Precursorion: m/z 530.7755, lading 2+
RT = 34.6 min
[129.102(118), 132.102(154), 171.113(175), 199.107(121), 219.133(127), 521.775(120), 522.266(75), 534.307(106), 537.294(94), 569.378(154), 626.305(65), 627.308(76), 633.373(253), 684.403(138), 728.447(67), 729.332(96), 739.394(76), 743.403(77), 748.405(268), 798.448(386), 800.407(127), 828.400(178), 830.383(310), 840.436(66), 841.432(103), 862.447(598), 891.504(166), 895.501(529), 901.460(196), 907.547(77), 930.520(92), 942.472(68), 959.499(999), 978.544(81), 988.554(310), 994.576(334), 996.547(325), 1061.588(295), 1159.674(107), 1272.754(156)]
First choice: TPNDVRM(ox)VI (very strong)
Elemental formula: C44H77N13O15S
Intensity explained: 58%
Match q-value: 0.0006
Organism: Homo sapiens
Neutral mass: 1059.536 Da
Peak identities:
[129.102(118) [?], 132.102(154) [y1], 171.113(175) [a2], 199.107(121) [b2], 219.133(127) [?], 521.775(120) [p-H2O++], 522.266(75) [p-NH3++], 534.307(106) [y4], 537.294(94) [?], 569.378(154) [y5-CH4SO], 626.305(65) [?], 627.308(76) [?], 633.373(253) [y5], 684.403(138) [y6-CH4SO], 728.447(67) [?], 729.332(96) [internal-PNDVRM(ox)], 739.394(76) [?], 743.403(77) [?], 748.405(268) [y6], 798.448(386) [y7-CH4SO], 800.407(127) [?], 828.400(178) [?], 830.383(310) [b7], 840.436(66) [?], 841.432(103) [?], 862.447(598) [y7], 891.504(166) [?], 895.501(529) [y8-CH4SO], 901.460(196) [?], 907.547(77) [?], 930.520(92) [?], 942.472(68) [y8-NH3], 959.499(999) [y8], 978.544(81) [?], 988.554(310) [?], 994.576(334) [?], 996.547(325) [?], 1061.588(295) [?], 1159.674(107) [?], 1272.754(156) [?]]

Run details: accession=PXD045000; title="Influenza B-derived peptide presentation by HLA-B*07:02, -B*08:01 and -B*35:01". The sample was obtained from Homo sapiens. Experimental condition: strain: C1R.B*07:02; material: B-lymphoblastoid cells; genotype: transfected with HLA-B*07:02; treatment: uninfected; extract: HLA class I peptides immunopurified with W6/32 antibody; fraction: pool 8. A protease was not used on the sample before the peptides were measured. The measurements were made on Q Exactive.